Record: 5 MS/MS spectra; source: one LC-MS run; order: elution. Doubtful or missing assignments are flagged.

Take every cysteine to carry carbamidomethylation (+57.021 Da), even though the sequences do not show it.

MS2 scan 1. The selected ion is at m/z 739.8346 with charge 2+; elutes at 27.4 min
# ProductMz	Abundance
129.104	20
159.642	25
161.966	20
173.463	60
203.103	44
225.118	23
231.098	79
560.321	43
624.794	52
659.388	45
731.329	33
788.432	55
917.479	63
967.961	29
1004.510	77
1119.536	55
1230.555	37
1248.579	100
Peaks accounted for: 560.321: y4, 659.388: y5 +V, 788.432: y6 +E, 917.479: y7 +E, 1004.510: y8 +S, 1119.536: y9 +D, 1248.579: y10 +E, 624.794: y10++, 231.098: b2 +TE, 129.104: y1-H2O, 203.103: a2, 731.329: prec-NH3++
Matches:
- TEEDSEEVREQK (prob. 99%)
Explained intensity: 77%
Bonds covered: 7 of 11
Source protein: Hsp90 co-chaperone Cdc37 (CDC37, Q16543)
Precursor neutral mass: 1477.655 Da

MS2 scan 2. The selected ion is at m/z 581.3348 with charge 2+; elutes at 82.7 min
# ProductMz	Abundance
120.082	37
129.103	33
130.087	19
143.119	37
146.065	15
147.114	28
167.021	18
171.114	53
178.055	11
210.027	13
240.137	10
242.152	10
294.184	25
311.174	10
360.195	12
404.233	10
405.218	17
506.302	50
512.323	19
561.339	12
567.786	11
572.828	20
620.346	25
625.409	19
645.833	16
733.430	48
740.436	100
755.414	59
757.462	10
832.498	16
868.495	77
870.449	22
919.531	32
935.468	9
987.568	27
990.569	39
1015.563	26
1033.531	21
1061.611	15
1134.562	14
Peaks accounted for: 147.114: y1 +K, 294.184: y2 +F, 512.323: b4, 625.409: b5 +L, 740.436: b6 +D, 868.495: b7 +Q, 1015.563: b8 +F, 129.103: y1-H2O, 130.087: y1-NH3, 404.233: y3-H2O, 405.218: y3-NH3, 987.568: a8, 572.828: prec-NH3++, 120.082: F immonium
Matches:
- RILELDQFK (prob. 99%)
Explained intensity: 44%
Bonds covered: 5 of 8
Source protein: X-ray repair cross-complementing protein 6 (XRCC6, P12956)
Precursor neutral mass: 1160.655 Da
Likely co-fragmented peptide: VAASVLNPYVK/2 at m/z 580.84, with 171.114: b2, 242.152: b3, 506.302: y4, 620.346: y5, 733.430: y6, 832.498: y7, 919.531: y8, 990.569: y9, 1061.611: y10

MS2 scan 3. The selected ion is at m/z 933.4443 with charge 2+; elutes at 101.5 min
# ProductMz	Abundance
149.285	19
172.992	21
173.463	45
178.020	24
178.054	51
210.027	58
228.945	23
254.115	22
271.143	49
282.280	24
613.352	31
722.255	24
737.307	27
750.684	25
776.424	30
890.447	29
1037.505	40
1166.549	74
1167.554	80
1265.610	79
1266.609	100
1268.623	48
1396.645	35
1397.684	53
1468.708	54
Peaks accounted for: 890.447: y8, 1037.505: y9 +F, 1166.549: y10 +E, 1265.610: y11 +V, 1396.645: y12 +M, 271.143: b3 +NGV, 254.115: b3-NH3, 1167.554: y10 isotope, 1266.609: y11 isotope
Matches:
- NGVQAMVEFDSVQSAQR (prob. 90%)
Explained intensity: 48%
Bonds covered: 6 of 16
Source protein: Heterogeneous nuclear ribonucleoprotein L (HNRNPL, P14866)
Precursor neutral mass: 1864.874 Da

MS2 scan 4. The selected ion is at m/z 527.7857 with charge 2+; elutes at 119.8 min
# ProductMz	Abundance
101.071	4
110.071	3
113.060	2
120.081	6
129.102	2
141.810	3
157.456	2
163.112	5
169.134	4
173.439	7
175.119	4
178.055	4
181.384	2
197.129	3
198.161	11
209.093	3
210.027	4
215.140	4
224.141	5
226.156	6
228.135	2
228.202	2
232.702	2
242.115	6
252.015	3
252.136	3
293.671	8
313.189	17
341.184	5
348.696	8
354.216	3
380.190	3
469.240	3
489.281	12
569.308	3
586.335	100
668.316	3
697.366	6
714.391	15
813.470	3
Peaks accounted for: 175.119: y1 +R, 489.281: y5, 586.335: y6 +P, 293.671: y6++, 469.240: b5, 569.308: y6-NH3, 228.135: internal GLG, 101.071: Q immonium
Matches:
- AQPATPGLGSR (prob. 75%)
Precursor neutral mass: 1053.557 Da

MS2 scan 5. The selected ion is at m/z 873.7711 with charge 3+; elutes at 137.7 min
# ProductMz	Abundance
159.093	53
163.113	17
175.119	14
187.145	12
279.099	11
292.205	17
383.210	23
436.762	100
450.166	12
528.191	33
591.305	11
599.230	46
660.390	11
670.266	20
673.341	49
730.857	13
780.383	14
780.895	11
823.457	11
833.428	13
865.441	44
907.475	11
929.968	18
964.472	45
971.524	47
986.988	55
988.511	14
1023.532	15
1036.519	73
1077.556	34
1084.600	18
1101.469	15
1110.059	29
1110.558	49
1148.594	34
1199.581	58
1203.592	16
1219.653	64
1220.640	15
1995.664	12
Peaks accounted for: 175.119: y1 +R, 436.762: y7++, 673.341: y11++, 730.857: y12++ +D, 780.383: y13++ +V, 865.441: y15++ +GL, 929.968: y16++ +E, 986.988: y17++ +N, 1036.519: y18++ +V, 1110.059: y19++ +F, 383.210: b3-H2O, 187.145: a2, 159.093: W immonium, 1110.558: y19++ isotope
Matches:
- LTWFVNEGLVDGWDDPRFPTVR (prob. 90%)
Explained intensity: 47%
Bonds covered: 10 of 21
Source protein: Bifunctional glutamate/proline--tRNA ligase (EPRS1, P07814)
Precursor neutral mass: 2618.291 Da

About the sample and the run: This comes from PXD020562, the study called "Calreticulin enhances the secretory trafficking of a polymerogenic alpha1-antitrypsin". Sample origin: Homo sapiens. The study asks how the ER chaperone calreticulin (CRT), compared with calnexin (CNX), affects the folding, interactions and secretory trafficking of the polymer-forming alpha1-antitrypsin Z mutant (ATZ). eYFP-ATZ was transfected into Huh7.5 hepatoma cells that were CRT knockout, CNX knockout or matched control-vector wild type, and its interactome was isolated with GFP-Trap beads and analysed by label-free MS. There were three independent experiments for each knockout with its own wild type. Sample conditions: strain: Huh7.5; material: hepatoma cells; treatment: transfected with eYFP-ATZ; extract: GFP-Trap pull-down of eYFP-ATZ. Protease for the digest: trypsin. Dissociation method: HCD.